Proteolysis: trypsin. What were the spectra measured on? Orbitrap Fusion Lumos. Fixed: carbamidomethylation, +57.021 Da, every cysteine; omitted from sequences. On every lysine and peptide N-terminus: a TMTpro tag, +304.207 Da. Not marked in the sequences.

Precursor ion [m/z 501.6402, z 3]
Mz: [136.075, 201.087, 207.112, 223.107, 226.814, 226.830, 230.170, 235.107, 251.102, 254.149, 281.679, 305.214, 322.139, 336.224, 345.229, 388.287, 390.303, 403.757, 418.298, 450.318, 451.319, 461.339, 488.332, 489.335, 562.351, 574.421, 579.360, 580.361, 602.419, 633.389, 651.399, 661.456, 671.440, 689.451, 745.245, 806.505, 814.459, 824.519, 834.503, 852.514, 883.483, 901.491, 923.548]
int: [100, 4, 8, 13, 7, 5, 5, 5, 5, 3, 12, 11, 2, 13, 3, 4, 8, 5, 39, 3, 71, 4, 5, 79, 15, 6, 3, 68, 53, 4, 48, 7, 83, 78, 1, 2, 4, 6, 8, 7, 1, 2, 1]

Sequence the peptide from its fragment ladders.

The precursor, m/z 501.6402 with charge state 3+, has neutral mass 1501.899 Da.

We read the y series from the C-terminus, starting from water plus a proton (19.018):
y1 451.319: +432.301 = K(+304.21)
y2 580.361: +129.042 = E
y3 651.399: +71.038 = A
y4 814.459: +163.060 = Y
y5 901.491: +87.032 = S
What is left from the last y ion to MH+: 601.42 = an unresolved gap

From the N-terminus, the b series, with one proton (1.007) as its origin:
b1 418.298: +417.291 = L/I with the terminal +304.21
b2 489.335: +71.037 = A
b3 602.419: +113.084 = L/I
b4 689.451: +87.032 = S
b5 852.514: +163.063 = Y
b6 923.548: +71.034 = A
End of the b ladder to MH+ - H2O: 561.35 = possibly E + K(+304.21) (order not shown)

For the matched peptide, LALSYAEK, the calculated mass is 1501.900 Da. The ladders do not distinguish L from I.

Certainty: very high
Assignments: imm(Y) (136.08) | b4-H2O (671.44) | b2 (489.34) | b4 (689.45) | y1 (451.32) | y2 (580.36) | b3 (602.42) | y3 (651.40) | b1 (418.30) | y2-H2O (562.35) | int(SY-CO) (223.11) | y2-H2O++ (281.68) | whole tag (305.21) | a1 (390.30) | b5-H2O (834.50) | int(YA-CO) (207.11) | a4 (661.46) | b5 (852.51) | a3 (574.42) | a5 (824.52) | int(SY) (251.10) | int(YA) (235.11) | y4 (814.46) | a2 (461.34) | y3-H2O (633.39) | int(AE) (201.09) | y5 (901.49) | int(SYA) (322.14) | b6 (923.55) | y5-H2O (883.48)